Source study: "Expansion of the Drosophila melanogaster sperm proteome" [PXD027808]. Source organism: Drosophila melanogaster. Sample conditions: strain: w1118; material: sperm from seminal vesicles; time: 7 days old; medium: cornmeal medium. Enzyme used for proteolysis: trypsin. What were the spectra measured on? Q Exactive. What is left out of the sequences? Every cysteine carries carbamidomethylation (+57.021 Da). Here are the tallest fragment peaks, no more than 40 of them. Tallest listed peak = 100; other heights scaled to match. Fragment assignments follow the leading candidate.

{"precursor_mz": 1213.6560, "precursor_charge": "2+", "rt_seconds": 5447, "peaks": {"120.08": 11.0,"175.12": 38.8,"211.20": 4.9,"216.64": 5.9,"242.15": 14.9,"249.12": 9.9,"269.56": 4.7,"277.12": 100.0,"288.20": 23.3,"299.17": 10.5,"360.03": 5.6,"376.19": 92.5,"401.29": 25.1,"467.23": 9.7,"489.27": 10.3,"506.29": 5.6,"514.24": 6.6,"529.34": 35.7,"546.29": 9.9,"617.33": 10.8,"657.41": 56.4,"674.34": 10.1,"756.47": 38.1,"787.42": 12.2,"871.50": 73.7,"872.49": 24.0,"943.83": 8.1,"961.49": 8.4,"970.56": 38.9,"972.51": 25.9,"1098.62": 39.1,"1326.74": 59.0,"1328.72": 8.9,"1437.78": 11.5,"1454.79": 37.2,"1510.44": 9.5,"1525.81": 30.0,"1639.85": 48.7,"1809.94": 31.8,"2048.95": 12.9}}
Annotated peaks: y1 (175.12) | y2 (288.20) | y3 (401.29) | y4 (529.34) | y5 (657.41) | y6 (756.47) | y7 (871.50) | y8 (970.56) | y9 (1098.62) | y11 (1326.74) | y12 (1454.79) | y13 (1525.81) | y14 (1639.85) | b2 (277.12) | b3 (376.19) | b4 (489.27) | b5 (617.33) | b6 (674.34) | b7 (787.42) | b9 (972.51) | y12-NH3 (1437.78) | a2 (249.12) | int(LQ) (242.15) | int(LQG) (299.17) | Imm-F (120.08)
Sequences that fit: {"FEVLQGLNAQLDQVDVQQIIR": "very strong, 99%"}
Mods: none | Calculated monoisotopic mass: 2425.2965 Da | Precursor error: +0.4 ppm | Explained intensity: 85% | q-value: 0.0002 | Order not shown by the fragments: F1-E2, L11-D12